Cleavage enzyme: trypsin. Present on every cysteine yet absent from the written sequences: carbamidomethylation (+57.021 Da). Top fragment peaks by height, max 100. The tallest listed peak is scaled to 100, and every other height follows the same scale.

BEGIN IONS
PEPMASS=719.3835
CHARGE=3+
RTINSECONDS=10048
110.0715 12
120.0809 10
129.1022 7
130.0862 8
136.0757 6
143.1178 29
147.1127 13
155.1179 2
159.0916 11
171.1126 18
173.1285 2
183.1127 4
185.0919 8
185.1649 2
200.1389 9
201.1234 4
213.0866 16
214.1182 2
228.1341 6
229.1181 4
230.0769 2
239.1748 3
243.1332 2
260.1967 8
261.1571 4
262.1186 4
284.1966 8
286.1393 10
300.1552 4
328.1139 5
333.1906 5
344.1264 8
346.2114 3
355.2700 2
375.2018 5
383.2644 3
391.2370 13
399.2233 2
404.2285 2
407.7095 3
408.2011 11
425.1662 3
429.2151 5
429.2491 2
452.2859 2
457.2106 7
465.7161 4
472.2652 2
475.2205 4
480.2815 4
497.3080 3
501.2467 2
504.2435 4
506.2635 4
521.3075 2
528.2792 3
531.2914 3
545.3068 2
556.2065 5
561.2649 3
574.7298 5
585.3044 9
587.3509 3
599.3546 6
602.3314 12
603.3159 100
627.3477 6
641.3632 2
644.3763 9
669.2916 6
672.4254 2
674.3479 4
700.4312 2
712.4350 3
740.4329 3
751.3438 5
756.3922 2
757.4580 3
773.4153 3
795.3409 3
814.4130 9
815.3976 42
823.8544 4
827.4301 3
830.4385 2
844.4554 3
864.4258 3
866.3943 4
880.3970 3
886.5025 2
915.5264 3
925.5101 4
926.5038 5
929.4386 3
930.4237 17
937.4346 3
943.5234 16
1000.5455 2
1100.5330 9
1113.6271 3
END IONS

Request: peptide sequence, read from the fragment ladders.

The 3+ precursor ion, m/z 719.3835, has neutral mass 2155.129 Da.

y series, read from the C-terminus, starting from water plus a proton (19.018):
y1 147.1127: +128.0949 = K
y2 260.1967: +113.0840 = L/I
y3 391.2370: +131.0403 = M
y4 506.2635: +115.0265 = maybe D
y5 603.3159: +97.0524 = P
y7 815.3976: +212.0817 = a mass that would fit D + P
y8 930.4237: +115.0261 = D
y10 1100.5330: +170.1093 = a mass that would fit A + V, or G + L/I
Delta mass, final y ion to intact peptide (MH+): 1055.60 = an unresolved gap

The b series goes from the N-terminus, and its starting value is a proton (1.007):
b2 171.1126: +170.1053 = a mass that would fit A + V, or G + L/I
b3 284.1966: +113.0840 = L/I
b4 383.2644: +99.0678 = V
b5 497.3080: +114.0436 = N
b6 644.3763: +147.0683 = F
b7 757.4580: +113.0817 = L/I
b8 886.5025: +129.0445 = E
b9 943.5234: +57.0209 = G
b11 1113.6271: +170.1037 = a mass that would fit A + V, or G + L/I

Across the two ladders, b 943.5234 to the complement of y 1100.5330: 113.09 = L/I
Across the two ladders, b 1113.6271 to the complement of y 1100.5330: 57.02 = G
Across the two ladders, b 1113.6271 to the complement of y 930.4237: 113.09 = L/I

So far the sequence reads [170.1053 Da]LVNFLEGLGLD[212.0817 Da]P[115.0265 Da]MLK, with masses in place of the unread parts. L is written for L/I.

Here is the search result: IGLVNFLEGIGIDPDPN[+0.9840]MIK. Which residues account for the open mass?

Gap 170.1053 -> IG (170.106)
Gap 212.0817 -> PD (212.080)
Gap 115.0265 -> N[+0.9840] (115.027)
Total: 2155.123 Da calculated, 2155.129 Da from the precursor.

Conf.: 99%
Matched peaks: 120.0809: Imm-F; 129.1022: y1-18; 130.0862: y1-17; 143.1178: a2; 147.1127: y1; 171.1126: b2; 185.0919: internal-DP-28; 201.1234: internal-ID-28; 213.0866: internal-DP; 214.1182: internal-VN; 228.1341: internal-GIG; 229.1181: internal-ID; 243.1332: internal-LE; 260.1967: y2; 261.1571: internal-FL; 262.1186: internal-NF; 284.1966: b3; 286.1393: internal-GID; 300.1552: internal-LEG; 328.1139: internal-DPD; 344.1264: internal-PN[+0.9840]M; 355.2700: a4; 375.2018: internal-NFL; 383.2644: b4; 391.2370: y3; 399.2233: internal-IGID; 408.2011: y7^2; 425.1662: internal-DPDP; 457.2106: internal-PN[+0.9840]MI; 465.7161: y8^2; 480.2815: b5-17; 497.3080: b5; 504.2435: internal-NFLE; 506.2635: y4; 556.2065: internal-PDPN[+0.9840]M; 603.3159: y5; 627.3477: b6-17; 644.3763: b6; 669.2916: internal-PDPN[+0.9840]MI; 740.4329: b7-17; 757.4580: b7; 815.3976: y7; 886.5025: b8; 915.5264: a9; 925.5101: b9-18; 926.5038: b9-17; 930.4237: y8; 943.5234: b9; 1100.5330: y10; 1113.6271: b11